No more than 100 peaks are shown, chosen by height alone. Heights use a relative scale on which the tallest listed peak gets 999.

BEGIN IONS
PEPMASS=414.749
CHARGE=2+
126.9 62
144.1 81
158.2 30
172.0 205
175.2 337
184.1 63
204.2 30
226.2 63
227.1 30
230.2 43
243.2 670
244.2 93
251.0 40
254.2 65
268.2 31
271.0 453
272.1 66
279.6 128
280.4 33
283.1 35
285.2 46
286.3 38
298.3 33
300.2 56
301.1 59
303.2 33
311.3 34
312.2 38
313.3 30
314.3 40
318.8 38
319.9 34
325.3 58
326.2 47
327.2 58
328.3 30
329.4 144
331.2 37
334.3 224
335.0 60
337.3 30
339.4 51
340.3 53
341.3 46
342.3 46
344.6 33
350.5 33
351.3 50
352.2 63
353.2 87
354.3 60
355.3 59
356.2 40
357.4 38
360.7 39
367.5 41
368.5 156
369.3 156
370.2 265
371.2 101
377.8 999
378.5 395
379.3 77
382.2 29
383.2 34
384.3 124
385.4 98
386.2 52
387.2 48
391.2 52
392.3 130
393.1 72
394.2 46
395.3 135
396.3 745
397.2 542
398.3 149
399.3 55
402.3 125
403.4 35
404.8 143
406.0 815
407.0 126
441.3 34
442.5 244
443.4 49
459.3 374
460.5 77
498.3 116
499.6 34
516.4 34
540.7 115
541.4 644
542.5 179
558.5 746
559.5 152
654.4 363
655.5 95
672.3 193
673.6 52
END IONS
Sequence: (cam)-NVVGARR
ID confidence: strong, 85%
Also possible: another sequence or form [very weak, 15%]
Modifications: carbamidomethylation on the N-terminus
Calculated mass: 827.4726 Da
Explained intensity: 40%
Bonds covered: 6 of 6
Precursor neutral mass: 827.483 Da
Order not fixed by the main ion series: none
Fragment matches: 406.0: prec-H2O^2, 558.5: y5, 243.2: a2, 271.0: b2, 459.3: y4, 654.4: b6, 175.2: y1, 370.2: b3, 172.0: b1, 559.5: y5 13C, 329.4: y6^2, 402.3: y3, 384.3: y3-H2O, 498.3: b5, 655.5: b6 13C, 353.2: b3-NH3, 144.1: a1, 460.5: y4 13C, 254.2: b2-NH3, 352.2: b3-H2O, 342.3: a3, 331.2: y2, 403.4: y3 13C

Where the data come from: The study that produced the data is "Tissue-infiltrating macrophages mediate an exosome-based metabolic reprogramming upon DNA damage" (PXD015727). Sample: Mus musculus. Digestion: trypsin. MS used: LTQ Orbitrap. Fragment tolerance: 0.5 m/z.